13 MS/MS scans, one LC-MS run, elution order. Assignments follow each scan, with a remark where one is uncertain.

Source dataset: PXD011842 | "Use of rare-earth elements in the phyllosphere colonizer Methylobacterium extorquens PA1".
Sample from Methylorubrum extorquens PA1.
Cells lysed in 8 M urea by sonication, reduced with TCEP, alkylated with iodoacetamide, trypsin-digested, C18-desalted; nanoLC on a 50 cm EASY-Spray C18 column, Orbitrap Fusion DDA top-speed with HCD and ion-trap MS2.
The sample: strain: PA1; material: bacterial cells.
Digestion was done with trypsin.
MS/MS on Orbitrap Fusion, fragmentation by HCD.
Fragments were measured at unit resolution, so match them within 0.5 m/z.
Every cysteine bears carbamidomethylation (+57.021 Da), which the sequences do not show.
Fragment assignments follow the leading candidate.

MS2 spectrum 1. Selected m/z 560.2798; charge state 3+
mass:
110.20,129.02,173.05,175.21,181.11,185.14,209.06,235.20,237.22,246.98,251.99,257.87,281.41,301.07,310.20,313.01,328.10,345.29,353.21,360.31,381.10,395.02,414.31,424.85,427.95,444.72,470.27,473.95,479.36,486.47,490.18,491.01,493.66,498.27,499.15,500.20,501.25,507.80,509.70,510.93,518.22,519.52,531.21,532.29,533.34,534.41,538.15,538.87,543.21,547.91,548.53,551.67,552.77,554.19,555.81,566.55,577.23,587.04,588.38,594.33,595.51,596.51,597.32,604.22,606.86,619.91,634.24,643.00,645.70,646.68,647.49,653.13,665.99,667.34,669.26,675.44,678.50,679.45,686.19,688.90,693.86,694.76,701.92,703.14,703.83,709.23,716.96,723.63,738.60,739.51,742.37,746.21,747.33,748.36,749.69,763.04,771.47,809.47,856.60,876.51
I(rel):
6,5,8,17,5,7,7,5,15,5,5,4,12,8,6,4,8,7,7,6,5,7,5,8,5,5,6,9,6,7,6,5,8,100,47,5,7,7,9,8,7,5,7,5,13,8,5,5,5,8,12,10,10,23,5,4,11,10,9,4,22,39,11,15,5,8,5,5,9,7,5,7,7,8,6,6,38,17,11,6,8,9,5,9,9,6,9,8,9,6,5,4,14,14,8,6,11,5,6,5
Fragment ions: no ion series assigned
Likeliest peptide: not identified

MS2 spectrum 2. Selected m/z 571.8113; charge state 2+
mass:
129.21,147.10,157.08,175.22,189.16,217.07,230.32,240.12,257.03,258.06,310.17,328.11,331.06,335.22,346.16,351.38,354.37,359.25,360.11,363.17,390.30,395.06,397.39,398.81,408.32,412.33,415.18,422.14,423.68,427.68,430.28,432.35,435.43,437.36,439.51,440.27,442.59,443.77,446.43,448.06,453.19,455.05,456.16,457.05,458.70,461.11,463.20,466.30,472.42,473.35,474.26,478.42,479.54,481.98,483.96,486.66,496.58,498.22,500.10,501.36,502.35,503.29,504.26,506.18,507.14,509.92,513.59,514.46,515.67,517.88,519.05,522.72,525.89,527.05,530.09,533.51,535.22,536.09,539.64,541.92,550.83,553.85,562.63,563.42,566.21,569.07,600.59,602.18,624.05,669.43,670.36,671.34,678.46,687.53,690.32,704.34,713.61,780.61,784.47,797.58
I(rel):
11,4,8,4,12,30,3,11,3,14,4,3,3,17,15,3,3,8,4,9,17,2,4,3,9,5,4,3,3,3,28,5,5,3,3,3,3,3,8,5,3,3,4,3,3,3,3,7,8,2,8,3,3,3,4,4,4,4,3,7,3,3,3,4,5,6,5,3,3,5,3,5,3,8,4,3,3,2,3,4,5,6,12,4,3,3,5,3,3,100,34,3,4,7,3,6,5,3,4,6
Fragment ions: y1 175.22; y3 359.25; y4 472.42; y6 687.53; y7++ 408.32; b3 328.11; b7 784.47; b3-H2O 310.17; y4 isotope 473.35
Likeliest peptide: (-17.03)-QTDKSKLPSR
Probability correct: 0.30

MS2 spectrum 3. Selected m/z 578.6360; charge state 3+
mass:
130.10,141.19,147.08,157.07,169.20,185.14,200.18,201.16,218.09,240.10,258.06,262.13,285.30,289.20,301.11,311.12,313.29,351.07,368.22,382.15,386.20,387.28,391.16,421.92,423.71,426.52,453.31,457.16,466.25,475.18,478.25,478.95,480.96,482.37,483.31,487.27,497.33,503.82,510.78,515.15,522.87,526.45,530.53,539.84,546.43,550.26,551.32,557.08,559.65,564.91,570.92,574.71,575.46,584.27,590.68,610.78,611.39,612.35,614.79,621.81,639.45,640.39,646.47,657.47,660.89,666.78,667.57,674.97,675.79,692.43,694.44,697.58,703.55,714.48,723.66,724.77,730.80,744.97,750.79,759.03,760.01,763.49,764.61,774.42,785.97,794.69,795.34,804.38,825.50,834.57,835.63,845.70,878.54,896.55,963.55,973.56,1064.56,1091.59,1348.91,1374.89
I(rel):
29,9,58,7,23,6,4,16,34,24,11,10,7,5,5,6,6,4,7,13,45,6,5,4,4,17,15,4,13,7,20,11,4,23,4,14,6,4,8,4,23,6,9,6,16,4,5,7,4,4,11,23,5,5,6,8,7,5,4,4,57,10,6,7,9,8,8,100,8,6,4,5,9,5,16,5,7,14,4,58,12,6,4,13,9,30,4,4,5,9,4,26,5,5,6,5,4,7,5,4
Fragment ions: no ion series assigned
Likeliest peptide: none found

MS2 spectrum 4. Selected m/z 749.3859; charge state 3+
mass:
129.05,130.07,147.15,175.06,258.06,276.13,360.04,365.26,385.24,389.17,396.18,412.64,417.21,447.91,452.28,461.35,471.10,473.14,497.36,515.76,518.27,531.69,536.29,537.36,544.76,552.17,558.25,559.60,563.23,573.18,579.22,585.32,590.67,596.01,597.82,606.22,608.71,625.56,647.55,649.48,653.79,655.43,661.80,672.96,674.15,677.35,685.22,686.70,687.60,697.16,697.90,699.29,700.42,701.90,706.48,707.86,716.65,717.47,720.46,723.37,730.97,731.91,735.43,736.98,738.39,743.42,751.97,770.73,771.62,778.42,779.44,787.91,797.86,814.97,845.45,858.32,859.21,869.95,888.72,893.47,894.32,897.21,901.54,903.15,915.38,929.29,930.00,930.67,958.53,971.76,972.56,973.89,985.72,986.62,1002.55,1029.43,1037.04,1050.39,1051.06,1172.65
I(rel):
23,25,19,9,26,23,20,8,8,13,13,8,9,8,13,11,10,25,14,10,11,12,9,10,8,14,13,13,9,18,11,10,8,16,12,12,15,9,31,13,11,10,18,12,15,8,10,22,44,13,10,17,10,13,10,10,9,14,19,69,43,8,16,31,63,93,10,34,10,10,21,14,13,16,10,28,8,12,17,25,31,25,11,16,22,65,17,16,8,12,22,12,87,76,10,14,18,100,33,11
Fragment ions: no ion series assigned
Likeliest peptide: unidentified

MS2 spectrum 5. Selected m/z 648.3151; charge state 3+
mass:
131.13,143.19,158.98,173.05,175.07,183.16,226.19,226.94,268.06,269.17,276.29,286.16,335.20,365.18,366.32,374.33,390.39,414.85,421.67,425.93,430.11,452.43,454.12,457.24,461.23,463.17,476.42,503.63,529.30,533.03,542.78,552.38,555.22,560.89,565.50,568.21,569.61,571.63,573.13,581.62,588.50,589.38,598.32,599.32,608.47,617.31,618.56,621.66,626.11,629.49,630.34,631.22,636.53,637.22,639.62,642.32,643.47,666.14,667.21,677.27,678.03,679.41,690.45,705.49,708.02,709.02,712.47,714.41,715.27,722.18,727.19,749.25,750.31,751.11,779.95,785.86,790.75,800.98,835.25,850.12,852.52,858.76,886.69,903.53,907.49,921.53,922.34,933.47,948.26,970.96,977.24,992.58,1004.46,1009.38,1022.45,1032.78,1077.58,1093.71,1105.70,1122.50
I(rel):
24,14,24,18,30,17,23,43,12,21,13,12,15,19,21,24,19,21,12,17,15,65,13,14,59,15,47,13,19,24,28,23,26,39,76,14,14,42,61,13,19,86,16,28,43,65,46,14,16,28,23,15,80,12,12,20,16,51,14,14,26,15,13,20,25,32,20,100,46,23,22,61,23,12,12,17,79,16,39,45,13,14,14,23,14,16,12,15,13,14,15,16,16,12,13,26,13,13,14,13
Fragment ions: no ion series assigned
Likeliest peptide: unassigned

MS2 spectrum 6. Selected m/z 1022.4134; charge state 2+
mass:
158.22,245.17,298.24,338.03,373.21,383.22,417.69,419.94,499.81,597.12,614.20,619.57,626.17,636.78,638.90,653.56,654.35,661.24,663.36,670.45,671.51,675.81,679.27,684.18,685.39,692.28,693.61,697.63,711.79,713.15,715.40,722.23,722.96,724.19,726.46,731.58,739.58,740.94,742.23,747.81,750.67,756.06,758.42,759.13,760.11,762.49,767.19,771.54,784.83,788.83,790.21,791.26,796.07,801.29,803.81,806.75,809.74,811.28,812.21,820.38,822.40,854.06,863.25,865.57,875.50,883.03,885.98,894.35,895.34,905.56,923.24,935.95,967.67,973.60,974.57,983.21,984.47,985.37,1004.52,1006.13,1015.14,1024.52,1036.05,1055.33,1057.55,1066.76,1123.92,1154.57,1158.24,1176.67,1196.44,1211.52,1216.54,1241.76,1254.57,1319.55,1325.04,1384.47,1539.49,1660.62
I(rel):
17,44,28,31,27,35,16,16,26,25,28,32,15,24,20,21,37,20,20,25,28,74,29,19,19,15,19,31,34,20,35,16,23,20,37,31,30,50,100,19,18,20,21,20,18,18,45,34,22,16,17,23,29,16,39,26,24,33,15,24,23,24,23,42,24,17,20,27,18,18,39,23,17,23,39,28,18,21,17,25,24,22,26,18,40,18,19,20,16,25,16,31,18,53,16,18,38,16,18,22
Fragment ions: no ion series assigned
Likeliest peptide: no peptide assigned

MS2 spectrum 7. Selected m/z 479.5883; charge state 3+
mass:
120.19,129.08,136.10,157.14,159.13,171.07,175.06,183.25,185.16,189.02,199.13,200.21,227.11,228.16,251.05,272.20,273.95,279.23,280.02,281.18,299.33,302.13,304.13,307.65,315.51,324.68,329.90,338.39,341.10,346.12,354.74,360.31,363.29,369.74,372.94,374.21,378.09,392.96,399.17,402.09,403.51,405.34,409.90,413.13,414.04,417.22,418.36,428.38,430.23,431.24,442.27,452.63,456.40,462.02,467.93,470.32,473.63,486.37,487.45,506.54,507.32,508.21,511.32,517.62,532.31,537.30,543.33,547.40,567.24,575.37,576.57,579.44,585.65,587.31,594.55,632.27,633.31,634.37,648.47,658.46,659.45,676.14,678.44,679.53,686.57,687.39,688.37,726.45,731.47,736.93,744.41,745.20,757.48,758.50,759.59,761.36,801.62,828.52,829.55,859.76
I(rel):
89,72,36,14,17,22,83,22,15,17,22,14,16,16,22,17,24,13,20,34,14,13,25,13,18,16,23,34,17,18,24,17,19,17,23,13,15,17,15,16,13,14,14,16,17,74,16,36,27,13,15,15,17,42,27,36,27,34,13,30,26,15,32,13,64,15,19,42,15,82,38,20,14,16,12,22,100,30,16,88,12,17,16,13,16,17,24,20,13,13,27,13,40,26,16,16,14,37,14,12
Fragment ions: y1 175.06; y2 304.13; y3 417.22; y4 532.31; y5 633.31; y6 761.36; b2 228.16; b4 428.38; b5 575.37; y1-H2O 157.14; imm(F) 120.19; y3 isotope 418.36; b5 isotope 576.57; y5 isotope 634.37
Likeliest peptide: ARLSFTQTDLER
Probability correct: 0.99
Formula: C61H101N19O21

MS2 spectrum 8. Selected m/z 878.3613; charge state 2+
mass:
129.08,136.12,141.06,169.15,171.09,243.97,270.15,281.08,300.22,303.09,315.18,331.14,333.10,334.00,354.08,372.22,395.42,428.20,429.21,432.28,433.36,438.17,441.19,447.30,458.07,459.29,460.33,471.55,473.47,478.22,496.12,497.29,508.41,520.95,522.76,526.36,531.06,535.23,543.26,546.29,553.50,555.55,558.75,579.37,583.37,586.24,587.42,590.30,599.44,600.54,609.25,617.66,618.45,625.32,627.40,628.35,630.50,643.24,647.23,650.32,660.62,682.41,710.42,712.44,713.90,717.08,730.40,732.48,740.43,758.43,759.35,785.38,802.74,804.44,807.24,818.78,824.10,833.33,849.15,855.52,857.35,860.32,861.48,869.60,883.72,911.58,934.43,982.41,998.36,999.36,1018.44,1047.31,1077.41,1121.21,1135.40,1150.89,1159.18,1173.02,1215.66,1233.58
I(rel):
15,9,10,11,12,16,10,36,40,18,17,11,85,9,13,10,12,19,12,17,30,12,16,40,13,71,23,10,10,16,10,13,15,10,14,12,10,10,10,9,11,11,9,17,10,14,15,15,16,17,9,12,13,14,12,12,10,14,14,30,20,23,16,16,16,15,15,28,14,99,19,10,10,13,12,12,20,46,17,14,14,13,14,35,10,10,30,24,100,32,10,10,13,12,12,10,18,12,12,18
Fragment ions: y2 281.08; y5 526.36; y11 998.36; b2 243.97; b3 331.14; b5 459.29; b7 627.40; b8 758.43; b9 855.52; b5-H2O 441.19; b7-H2O 609.25; b8-H2O 740.43; a3 303.09; y7 or a8 730.40; precursor-H2O++ 869.60; b5 isotope 460.33; b8 isotope 759.35; y11 isotope 999.36
Likeliest peptide: KDSGAPAMPGGGGM(+15.99)GGMDF
Probability correct: 0.90
Close rivals: KDSGAPAMPGGGGMGGM(+15.99)DF, 0.05
Formula: C71H110N20O26S3

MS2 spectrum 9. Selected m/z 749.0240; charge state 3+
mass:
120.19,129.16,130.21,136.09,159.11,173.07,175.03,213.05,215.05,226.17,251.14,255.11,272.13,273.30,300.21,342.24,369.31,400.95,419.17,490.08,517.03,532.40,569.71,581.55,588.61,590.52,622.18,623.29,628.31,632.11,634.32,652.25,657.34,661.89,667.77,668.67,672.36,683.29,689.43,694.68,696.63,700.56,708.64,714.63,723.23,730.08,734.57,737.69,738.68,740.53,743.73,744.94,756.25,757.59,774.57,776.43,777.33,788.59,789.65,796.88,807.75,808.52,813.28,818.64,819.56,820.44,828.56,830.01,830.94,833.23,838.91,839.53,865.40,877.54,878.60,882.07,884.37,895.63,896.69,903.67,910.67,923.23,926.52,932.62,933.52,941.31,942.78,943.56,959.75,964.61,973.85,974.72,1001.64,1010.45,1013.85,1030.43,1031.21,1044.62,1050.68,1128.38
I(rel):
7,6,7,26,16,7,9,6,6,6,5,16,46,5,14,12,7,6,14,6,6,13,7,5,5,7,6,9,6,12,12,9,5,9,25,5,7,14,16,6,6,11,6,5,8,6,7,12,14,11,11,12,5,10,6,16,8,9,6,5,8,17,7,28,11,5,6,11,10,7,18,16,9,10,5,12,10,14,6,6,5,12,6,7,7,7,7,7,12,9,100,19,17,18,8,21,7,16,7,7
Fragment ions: y1 175.03; y6 622.18; y8 818.64; y14++ 757.59; y16++ 865.40; y17++ 923.23; y18++ 973.85; b2 300.21; b15-H2O++ 838.91; a2 272.13; y19++ or y10-H2O 1030.43; imm(Y) 136.09; y8 isotope 819.56
Likeliest peptide: WLTDDTPDRPDDPVAYAAAR
Probability correct: 0.90
Formula: C98H145N27O34

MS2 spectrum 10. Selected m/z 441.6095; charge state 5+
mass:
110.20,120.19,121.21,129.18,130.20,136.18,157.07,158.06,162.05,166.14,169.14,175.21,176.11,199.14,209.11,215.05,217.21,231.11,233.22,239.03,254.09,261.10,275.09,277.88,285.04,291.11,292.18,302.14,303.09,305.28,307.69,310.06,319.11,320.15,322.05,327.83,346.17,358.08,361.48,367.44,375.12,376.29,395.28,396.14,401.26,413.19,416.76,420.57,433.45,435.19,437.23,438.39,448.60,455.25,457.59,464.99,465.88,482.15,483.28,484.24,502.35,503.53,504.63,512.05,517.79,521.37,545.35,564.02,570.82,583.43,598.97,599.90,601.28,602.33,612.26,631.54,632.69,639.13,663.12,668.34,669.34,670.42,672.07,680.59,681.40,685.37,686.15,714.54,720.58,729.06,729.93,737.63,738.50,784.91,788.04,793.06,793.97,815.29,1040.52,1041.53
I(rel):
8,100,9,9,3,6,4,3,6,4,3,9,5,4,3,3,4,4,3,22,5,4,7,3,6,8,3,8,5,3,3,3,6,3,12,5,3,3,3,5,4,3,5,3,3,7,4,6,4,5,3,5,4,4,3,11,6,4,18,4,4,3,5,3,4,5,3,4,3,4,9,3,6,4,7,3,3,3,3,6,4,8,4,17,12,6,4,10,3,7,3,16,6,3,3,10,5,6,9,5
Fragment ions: no ion series assigned
Likeliest peptide: unknown

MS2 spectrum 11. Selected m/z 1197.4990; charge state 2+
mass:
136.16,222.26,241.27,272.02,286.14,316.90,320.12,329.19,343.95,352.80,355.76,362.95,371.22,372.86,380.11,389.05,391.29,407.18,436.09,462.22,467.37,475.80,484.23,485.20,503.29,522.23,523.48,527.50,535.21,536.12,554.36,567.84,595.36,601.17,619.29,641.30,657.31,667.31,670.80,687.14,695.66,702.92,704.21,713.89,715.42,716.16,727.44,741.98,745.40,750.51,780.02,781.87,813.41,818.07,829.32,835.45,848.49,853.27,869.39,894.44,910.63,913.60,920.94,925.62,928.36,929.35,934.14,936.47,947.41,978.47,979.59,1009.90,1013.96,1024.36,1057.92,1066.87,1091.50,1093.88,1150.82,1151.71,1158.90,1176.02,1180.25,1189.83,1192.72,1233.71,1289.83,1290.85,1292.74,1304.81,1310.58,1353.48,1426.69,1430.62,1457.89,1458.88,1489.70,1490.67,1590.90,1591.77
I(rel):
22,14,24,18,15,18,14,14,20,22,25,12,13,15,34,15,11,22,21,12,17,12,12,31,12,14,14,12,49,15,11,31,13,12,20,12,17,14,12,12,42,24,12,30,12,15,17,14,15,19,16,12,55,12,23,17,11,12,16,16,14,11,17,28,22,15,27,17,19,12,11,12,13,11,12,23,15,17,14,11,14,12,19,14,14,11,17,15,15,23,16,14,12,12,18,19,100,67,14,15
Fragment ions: y4 535.21; y6 813.41; y7 928.36; y8 1091.50; y12 1489.70; y12++ 745.40; b4 485.20; b3-H2O 380.11; b5-H2O 554.36; imm(Y) 136.16; y4 isotope 536.12; y7 isotope 929.35; y12 isotope 1490.67
Likeliest peptide: FSYSSMTTPAETYDYDCVTR
Probability correct: 0.90
Formula: C103H148N24O38S2

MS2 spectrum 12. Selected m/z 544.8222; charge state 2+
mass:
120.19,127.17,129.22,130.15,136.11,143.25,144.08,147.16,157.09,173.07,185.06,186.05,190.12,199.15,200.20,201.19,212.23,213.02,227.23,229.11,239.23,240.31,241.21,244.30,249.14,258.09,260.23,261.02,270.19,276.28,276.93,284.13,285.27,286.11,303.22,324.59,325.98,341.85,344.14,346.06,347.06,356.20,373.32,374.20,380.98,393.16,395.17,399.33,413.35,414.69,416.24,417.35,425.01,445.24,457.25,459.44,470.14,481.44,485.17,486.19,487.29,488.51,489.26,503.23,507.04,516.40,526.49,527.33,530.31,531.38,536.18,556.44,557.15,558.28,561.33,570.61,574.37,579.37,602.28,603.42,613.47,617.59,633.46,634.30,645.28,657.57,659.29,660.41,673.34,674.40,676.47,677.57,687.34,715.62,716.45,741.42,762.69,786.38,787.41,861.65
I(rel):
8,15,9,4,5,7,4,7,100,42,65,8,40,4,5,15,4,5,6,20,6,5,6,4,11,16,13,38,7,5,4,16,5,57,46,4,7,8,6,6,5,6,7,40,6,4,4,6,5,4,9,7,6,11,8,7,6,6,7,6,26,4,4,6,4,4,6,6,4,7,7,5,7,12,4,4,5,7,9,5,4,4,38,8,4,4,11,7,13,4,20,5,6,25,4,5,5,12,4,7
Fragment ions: no ion series assigned
Likeliest peptide: no reliable match

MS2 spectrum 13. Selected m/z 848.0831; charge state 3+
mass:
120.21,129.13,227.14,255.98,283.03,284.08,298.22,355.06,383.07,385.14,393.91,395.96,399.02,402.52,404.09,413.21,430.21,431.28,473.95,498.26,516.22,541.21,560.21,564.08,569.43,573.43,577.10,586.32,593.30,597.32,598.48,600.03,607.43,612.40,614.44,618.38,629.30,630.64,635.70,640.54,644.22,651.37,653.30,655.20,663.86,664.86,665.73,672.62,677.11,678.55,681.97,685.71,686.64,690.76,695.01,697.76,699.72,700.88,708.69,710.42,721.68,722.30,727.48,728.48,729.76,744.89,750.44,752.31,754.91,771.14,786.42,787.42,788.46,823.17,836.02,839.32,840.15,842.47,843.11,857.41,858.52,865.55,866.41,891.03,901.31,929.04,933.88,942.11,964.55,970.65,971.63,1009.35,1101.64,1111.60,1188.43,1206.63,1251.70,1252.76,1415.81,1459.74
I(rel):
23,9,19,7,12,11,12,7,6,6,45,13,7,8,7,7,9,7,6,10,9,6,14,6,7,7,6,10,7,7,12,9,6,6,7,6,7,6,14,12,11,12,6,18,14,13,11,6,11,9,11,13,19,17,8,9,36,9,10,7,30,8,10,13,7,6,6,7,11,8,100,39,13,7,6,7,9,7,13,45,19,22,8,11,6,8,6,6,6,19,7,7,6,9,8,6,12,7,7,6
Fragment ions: no ion series assigned
Likeliest peptide: not identified